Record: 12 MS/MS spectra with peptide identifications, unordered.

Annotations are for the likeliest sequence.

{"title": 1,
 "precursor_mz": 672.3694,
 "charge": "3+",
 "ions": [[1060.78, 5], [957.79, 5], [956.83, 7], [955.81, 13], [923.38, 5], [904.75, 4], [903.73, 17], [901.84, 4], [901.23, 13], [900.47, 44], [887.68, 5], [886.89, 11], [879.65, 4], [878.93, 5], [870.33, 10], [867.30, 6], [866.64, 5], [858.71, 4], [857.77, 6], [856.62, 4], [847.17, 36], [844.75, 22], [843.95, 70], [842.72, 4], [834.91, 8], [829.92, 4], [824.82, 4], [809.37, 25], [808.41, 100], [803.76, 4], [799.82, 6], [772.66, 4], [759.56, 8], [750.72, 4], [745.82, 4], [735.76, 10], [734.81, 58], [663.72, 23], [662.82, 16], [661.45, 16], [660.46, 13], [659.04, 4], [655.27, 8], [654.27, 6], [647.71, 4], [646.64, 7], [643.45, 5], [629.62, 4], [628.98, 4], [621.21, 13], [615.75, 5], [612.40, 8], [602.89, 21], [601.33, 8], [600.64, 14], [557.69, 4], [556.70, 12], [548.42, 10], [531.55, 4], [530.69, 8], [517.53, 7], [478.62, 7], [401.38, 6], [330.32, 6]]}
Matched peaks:
y14++ 808.41
y15++ 843.95
y13++ 734.81
y16++ 900.47
b6 661.45
y16+++ 600.64
y9 955.81
y11++ 621.21
y10++ 556.70
b5 548.42
b9++ 530.69
y7 759.56
y9 13C 956.83
y5 517.53
y9++ 478.62
b4 401.38
b3 330.32
b9 1060.78
b6-H2O 643.45
b11++ 628.98
Candidates: {"TDLAFLNERPVLESVVGR": "99%"}
PTMs: none | Chemical formula: C89H147N25O28 | Calculated mass: 2014.0847 Da | Backbone bonds with an ion: 10 of 17 | Precursor neutral mass: 2014.086 Da

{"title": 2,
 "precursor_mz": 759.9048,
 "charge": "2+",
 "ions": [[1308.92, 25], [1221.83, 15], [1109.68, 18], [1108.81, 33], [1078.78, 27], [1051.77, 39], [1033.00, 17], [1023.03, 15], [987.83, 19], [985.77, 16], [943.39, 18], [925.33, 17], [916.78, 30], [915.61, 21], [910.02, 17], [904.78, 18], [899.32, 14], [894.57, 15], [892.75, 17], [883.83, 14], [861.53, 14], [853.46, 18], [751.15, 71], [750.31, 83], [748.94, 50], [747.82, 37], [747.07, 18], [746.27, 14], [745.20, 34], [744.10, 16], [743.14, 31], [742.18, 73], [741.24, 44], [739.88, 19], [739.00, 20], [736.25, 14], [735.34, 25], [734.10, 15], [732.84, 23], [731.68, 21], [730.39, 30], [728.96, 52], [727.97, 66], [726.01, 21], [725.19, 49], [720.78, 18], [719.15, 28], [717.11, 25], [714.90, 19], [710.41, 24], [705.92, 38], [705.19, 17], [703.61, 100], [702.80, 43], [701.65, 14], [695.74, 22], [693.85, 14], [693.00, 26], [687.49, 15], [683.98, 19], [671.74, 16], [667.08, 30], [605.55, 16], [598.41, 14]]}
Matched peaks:
y14++ 703.61
y10 1051.77
y11 1108.81
y13 1308.92
y11 13C 1109.68
y12 1221.83
y8 883.83
Candidates: {"IPSLGPAGLFM[Oxidation]QGSK": "90%"}
PTMs: oxidation on M11 | Chemical formula: C68H111N17O20S | Calculated mass: 1517.7912 Da | Backbone bonds with an ion: 6 of 14 | Precursor neutral mass: 1517.795 Da

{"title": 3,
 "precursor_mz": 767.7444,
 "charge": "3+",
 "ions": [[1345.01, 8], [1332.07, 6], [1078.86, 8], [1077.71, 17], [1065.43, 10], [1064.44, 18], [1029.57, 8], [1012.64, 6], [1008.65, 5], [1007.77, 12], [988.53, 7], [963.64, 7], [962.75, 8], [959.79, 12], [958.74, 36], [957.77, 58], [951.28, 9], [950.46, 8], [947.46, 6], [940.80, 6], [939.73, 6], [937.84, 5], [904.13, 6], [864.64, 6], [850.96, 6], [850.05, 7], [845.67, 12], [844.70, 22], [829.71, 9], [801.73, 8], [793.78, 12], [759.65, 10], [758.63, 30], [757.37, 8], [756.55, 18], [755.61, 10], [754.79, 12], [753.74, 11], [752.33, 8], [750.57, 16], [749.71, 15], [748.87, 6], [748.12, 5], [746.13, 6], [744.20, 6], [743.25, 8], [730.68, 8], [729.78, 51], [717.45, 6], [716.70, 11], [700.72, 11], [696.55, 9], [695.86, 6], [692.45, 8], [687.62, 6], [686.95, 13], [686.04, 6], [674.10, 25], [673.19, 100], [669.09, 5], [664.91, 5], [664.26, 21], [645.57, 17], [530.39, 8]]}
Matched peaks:
y12++ 673.19
b9 957.77
y13++ 729.78
b9 13C 958.74
y6 758.63
b8 844.70
y12-H2O++ 664.26
b20++ 1064.44
y5 645.57
y9 1077.71
y14++ 793.78
b19++ 1007.77
b8 13C 845.67
b7 716.70
y6 13C 759.65
b18++ 951.28
y9 13C 1078.86
y8 962.75
y12 1345.01
y15++ 850.05
b9-NH3 940.80
b9-H2O 939.73
Candidates: {"FLGGDLLQLPGLDGM[Oxidation]IDEIIR": "99%"}
PTMs: oxidation on M15 | Chemical formula: C103H169N25O32S | Calculated mass: 2300.2086 Da | Backbone bonds with an ion: 11 of 20 | Precursor neutral mass: 2300.211 Da

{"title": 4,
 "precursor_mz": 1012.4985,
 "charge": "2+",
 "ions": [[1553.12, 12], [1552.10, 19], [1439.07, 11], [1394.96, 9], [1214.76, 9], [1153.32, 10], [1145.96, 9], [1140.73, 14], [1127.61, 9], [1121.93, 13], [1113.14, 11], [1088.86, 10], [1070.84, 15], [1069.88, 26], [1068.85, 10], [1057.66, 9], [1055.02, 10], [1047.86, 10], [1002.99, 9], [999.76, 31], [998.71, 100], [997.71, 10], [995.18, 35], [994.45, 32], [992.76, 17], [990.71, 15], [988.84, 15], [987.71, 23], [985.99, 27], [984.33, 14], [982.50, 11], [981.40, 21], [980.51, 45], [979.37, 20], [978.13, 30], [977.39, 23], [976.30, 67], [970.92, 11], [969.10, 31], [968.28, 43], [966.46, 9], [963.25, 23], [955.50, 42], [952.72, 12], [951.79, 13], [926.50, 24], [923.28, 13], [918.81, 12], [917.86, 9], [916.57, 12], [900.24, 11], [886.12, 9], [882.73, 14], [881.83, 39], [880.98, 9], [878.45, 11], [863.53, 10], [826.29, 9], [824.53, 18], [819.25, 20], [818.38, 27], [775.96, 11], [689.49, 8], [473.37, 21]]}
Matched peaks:
y9 998.71
b8 955.50
y9 13C 999.76
y4 473.37
y11 1140.73
Candidates: {"LYEFSDEAAPTDVLPTQK": "90%"}
PTMs: none | Chemical formula: C91H138N20O32 | Calculated mass: 2022.9786 Da | Backbone bonds with an ion: 4 of 17 | Precursor neutral mass: 2022.982 Da

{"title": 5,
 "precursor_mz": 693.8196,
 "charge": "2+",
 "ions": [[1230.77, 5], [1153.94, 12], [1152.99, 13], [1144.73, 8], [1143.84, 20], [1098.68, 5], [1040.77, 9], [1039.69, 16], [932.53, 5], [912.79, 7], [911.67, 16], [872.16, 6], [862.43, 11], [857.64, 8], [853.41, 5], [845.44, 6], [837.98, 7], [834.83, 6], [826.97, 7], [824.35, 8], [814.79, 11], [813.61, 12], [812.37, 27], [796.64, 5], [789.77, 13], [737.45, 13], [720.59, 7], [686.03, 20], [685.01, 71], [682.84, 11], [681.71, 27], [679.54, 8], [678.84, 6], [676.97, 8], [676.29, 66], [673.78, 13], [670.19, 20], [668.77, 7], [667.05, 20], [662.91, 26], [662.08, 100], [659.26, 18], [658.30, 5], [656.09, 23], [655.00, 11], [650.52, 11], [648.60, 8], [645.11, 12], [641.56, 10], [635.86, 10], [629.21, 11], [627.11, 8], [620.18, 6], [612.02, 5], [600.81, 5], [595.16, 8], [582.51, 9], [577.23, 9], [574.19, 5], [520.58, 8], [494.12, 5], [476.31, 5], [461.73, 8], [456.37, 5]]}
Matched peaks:
p-H2O++ 685.01
y7 812.37
b10 1143.84
y8 911.67
y9 1039.69
y10 1152.99
y10 13C 1153.94
y11++ 650.52
y10++ 577.23
y5 582.51
y9 13C 1040.77
b10 13C 1144.73
y9++ 520.58
y6-H2O 679.54
y8 13C 912.79
b4 476.31
y8++ 456.37
Candidates: {"SM[Oxidation]IQVDDHSNPK": "95%"}
PTMs: oxidation on M2 | Chemical formula: C56H91N17O22S | Calculated mass: 1385.6245 Da | Backbone bonds with an ion: 7 of 11 | Precursor neutral mass: 1385.625 Da

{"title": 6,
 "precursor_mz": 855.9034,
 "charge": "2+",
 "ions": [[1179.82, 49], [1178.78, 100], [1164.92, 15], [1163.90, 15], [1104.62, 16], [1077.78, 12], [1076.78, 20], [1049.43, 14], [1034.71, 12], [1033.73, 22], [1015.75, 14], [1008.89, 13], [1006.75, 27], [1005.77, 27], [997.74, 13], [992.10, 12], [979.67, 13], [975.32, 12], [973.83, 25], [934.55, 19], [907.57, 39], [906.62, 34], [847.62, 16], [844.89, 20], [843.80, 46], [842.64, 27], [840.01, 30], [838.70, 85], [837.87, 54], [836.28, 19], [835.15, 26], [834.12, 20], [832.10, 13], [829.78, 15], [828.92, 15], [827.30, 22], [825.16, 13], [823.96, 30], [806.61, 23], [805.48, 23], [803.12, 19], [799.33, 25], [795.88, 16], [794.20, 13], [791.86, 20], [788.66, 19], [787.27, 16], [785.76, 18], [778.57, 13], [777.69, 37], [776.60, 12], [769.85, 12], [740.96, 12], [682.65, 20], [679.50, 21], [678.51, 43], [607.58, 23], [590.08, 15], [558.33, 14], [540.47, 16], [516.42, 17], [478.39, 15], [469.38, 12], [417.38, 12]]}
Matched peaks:
y6 678.51
y7 777.69
y8 906.62
y9 1005.77
y5 607.58
b9 805.48
b11 1033.73
y6 13C 679.50
y10 1076.78
b10 934.55
b12 1104.62
y11 1163.90
y4 478.39
y7 13C 778.57
b11 13C 1034.71
y10 13C 1077.78
Candidates: {"DSSNGSSAVEVAEGFVR": "99%"}
PTMs: none | Chemical formula: C70H111N21O29 | Calculated mass: 1709.7857 Da | Backbone bonds with an ion: 8 of 16 | Precursor neutral mass: 1709.792 Da

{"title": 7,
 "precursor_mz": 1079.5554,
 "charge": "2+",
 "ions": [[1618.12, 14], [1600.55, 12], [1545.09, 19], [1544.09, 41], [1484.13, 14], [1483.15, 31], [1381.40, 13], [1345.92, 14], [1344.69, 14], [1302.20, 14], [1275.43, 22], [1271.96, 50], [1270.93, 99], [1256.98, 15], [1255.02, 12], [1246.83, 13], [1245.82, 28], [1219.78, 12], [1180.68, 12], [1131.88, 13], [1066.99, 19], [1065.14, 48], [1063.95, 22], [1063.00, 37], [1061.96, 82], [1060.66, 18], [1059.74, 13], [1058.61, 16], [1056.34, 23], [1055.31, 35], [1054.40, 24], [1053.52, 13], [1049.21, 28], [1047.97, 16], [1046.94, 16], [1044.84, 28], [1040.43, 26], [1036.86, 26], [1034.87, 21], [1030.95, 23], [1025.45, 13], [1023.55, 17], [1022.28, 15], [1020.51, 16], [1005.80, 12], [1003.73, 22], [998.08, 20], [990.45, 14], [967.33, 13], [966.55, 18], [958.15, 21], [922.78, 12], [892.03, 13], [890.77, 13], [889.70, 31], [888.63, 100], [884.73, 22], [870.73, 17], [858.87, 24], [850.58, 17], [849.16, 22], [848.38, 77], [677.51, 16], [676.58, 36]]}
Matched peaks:
y8 888.63
b12 1270.93
b12 13C 1271.96
y6 676.58
y8 13C 889.70
y11 1245.82
y16++ 858.87
y9 1003.73
y6 13C 677.51
y11 13C 1246.83
y10 1131.88
Candidates: {"LITDVGNTVNKDPDIGDLMK": "90%"}
PTMs: none | Chemical formula: C92H156N24O33S | Calculated mass: 2157.0987 Da | Backbone bonds with an ion: 6 of 19 | Precursor neutral mass: 2157.096 Da

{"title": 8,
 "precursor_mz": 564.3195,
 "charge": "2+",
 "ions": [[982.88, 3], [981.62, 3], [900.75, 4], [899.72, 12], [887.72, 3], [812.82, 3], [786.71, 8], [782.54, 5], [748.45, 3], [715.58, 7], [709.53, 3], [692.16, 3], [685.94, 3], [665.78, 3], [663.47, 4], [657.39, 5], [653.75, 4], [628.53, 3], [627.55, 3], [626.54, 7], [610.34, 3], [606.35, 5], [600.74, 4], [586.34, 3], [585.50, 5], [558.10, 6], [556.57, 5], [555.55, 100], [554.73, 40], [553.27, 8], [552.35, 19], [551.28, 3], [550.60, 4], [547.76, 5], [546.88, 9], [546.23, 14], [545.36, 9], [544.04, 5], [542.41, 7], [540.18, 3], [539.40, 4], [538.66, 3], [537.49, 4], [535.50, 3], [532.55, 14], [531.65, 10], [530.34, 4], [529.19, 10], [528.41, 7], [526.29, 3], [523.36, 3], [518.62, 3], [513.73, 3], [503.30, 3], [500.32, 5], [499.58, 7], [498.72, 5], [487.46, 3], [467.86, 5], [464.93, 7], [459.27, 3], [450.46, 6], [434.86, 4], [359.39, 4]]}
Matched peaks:
p-H2O++ 555.55
y8 899.72
b5 528.41
y6 715.58
y8 13C 900.75
y3 359.39
y4 487.46
Candidates: {"EVLADLKPDK": "98%"}
PTMs: none | Chemical formula: C50H86N12O17 | Calculated mass: 1126.6234 Da | Backbone bonds with an ion: 5 of 9 | Precursor neutral mass: 1126.624 Da

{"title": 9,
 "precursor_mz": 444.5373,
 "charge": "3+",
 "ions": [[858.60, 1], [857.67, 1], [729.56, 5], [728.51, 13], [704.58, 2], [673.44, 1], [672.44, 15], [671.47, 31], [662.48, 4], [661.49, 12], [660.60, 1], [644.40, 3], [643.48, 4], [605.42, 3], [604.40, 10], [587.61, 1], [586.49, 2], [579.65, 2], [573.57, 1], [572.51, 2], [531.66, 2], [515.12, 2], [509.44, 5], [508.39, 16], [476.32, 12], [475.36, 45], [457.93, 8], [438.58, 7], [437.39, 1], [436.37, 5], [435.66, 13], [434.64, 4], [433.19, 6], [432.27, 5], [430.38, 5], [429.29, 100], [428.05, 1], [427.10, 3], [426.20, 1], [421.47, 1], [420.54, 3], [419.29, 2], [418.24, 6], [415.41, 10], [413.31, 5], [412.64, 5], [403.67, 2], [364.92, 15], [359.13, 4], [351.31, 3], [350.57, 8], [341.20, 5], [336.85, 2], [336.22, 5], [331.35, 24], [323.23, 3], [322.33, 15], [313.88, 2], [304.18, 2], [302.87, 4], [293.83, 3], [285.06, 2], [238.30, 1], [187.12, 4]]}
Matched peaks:
b8++ 429.29
y4 475.36
b6 671.47
y6++ 331.35
b5 508.39
y6-H2O++ 322.33
b7++ 364.92
b6 13C 672.44
b7 728.51
y6 661.49
y4 13C 476.32
y5 604.40
b9++ 457.93
y3 418.24
b5 13C 509.44
b7 13C 729.56
y6 13C 662.48
y5 13C 605.42
Candidates: {"DHIAAYGEGNER": "99%"}
PTMs: none | Chemical formula: C55H82N18O21 | Calculated mass: 1330.5902 Da | Backbone bonds with an ion: 5 of 11 | Precursor neutral mass: 1330.590 Da

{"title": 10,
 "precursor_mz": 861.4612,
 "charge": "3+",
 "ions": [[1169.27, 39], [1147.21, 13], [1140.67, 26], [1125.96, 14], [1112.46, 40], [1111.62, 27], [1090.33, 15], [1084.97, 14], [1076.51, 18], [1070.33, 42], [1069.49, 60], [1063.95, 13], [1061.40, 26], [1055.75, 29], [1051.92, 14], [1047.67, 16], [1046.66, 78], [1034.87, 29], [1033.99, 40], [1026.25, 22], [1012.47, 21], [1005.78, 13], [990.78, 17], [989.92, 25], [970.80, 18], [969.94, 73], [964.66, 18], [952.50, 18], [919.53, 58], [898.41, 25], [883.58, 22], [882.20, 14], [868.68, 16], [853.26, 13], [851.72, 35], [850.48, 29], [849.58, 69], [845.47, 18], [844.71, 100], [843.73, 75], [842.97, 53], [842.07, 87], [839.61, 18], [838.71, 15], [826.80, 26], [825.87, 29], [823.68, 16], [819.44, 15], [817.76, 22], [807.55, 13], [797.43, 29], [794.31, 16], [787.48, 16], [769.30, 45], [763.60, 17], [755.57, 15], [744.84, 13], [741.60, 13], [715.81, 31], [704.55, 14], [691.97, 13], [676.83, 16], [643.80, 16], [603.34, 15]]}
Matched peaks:
y10 1046.66
b15++ 769.30
b16++ 797.43
b17++ 825.87
b11 or b22++ 1111.62
b9 or b18++ 883.58
y10 13C 1047.67
b13++ 676.83
b8 755.57
y5 603.34
y6 704.55
Candidates: {"AIEVSALAQDLQILAGGDLTEIGER": "90%"}
PTMs: none | Chemical formula: C111H188N30O40 | Calculated mass: 2581.3599 Da | Backbone bonds with an ion: 7 of 24 | Precursor neutral mass: 2581.362 Da

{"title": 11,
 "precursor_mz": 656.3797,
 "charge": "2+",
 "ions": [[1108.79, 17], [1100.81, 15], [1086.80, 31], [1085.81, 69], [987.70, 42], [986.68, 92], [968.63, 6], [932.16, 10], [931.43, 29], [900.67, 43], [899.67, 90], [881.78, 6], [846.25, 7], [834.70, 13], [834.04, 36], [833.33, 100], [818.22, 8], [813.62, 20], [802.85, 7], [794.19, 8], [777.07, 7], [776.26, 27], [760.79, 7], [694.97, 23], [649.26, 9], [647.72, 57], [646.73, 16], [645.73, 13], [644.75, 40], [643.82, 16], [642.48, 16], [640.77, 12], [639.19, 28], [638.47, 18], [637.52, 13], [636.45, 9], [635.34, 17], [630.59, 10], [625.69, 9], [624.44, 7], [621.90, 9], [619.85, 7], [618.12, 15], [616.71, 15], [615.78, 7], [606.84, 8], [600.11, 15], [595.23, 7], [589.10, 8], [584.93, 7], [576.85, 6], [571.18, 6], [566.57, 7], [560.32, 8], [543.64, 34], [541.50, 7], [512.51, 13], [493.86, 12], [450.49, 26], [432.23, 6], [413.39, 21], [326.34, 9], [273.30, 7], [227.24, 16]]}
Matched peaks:
y9 986.68
y8 899.67
y10 1085.81
p-H2O++ 647.72
y8 13C 900.67
y9 13C 987.70
y10++ 543.64
y10 13C 1086.80
y8++ 450.49
b4 413.39
b10 1108.79
b2 227.24
y11++ 600.11
y9++ 493.86
b3 326.34
y5 560.32
y9-H2O 968.63
Candidates: {"LLVSPELQDIGK": "99%"}
PTMs: none | Chemical formula: C59H102N14O19 | Calculated mass: 1310.7446 Da | Backbone bonds with an ion: 6 of 11 | Precursor neutral mass: 1310.745 Da

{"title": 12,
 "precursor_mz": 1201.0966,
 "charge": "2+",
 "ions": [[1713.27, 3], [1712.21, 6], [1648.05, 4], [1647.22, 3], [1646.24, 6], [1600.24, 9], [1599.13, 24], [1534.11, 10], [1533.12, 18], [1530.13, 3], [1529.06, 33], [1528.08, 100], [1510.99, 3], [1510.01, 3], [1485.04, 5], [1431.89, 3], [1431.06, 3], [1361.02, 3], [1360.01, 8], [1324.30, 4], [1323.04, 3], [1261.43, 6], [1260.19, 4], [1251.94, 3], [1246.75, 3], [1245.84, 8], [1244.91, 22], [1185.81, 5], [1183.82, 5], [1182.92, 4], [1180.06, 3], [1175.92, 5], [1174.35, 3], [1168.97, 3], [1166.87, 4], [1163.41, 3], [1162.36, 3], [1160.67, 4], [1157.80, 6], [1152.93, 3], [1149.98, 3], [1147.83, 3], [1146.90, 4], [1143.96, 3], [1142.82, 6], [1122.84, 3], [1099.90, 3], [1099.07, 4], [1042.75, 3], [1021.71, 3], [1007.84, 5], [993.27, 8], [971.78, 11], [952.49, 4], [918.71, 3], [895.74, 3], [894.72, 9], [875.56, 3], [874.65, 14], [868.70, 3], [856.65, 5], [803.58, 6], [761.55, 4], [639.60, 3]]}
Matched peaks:
y14 1528.08
y14 13C 1529.06
y15 1599.13
y11 1244.91
b8 874.65
b9 971.78
y15 13C 1600.24
y11 13C 1245.84
y12 1360.01
b7 803.58
b11 1157.80
b8-H2O 856.65
y13 13C 1431.89
b8 13C 875.56
y8 918.71
y13 1431.06
b10 1042.75
y14-NH3 1510.99
y10 1147.83
y12 13C 1361.02
y14-H2O 1510.01
Candidates: {"LDDAFQLAPADPTQDLNTQLSK": "90%"}
PTMs: none | Chemical formula: C104H165N27O38 | Calculated mass: 2400.1809 Da | Backbone bonds with an ion: 7 of 21 | Precursor neutral mass: 2400.179 Da

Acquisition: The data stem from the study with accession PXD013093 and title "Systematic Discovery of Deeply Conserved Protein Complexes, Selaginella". The sample was prepared from Selaginella moellendorffii. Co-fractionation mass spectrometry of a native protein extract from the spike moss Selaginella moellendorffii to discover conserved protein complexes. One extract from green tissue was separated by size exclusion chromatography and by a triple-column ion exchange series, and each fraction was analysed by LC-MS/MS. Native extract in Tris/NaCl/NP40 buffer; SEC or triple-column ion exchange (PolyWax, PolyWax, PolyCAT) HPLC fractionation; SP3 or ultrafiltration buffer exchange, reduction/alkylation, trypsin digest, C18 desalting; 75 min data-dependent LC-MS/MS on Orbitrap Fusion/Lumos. Cleaved with trypsin. Which instrument? Orbitrap Fusion Lumos. The fragment scans are low resolution (about ±0.5 m/z).